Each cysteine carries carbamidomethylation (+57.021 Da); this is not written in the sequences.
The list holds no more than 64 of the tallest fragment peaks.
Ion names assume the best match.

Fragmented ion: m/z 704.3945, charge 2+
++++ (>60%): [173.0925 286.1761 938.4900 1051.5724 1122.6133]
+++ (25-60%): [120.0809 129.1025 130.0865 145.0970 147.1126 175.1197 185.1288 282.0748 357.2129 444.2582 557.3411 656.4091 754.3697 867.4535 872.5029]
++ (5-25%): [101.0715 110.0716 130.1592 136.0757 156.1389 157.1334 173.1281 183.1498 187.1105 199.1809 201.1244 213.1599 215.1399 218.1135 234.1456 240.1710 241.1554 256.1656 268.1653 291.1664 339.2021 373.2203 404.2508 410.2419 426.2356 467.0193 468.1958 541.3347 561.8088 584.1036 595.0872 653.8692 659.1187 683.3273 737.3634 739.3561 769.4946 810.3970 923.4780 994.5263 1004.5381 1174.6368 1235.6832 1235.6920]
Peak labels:
147.1126,y1 +K
234.1456,y2 +S
291.1664,y3 +G
404.2508,y4 +L
683.3273,y6 +QE(na)
754.3697,y7 +A
867.4535,y8 +I
938.4900,y9 +A
1051.5724,y10 +L
1122.6133,y11 +A
561.8088,y11²⁺
1235.6920,y12 +L
653.8692,y13²⁺ +A
173.0925,b2 +TA
286.1761,b3 +L
357.2129,b4 +A
541.3347,b6 +LA
1004.5381,b10
1174.6368,b12 +LG
129.1025,y1-H2O
130.0865,y1-NH3
268.1653,b3-H2O
339.2021,b4-H2O
145.0970,a2
157.1334,internal AL-CO
185.1288,internal AL
256.1656,internal ALA
101.0715,Imm-Q
Shortlist:
  TALALAIAQELGSK with a sodium ion in place of a proton (+21.982 Da); the site is not settled | very likely
Protein match: RuvB-like 1 (RUVBL1, Q9Y265)
Position in protein: 77-90
Observed mass: 1406.774 Da

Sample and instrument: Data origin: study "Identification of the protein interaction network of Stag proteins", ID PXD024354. The specimen is from Homo sapiens. Peptides were generated by digestion with trypsin. Spectrometer: Q Exactive. Multiply charged fragments may be listed at their singly charged m/z, since the data were charge-deconvoluted.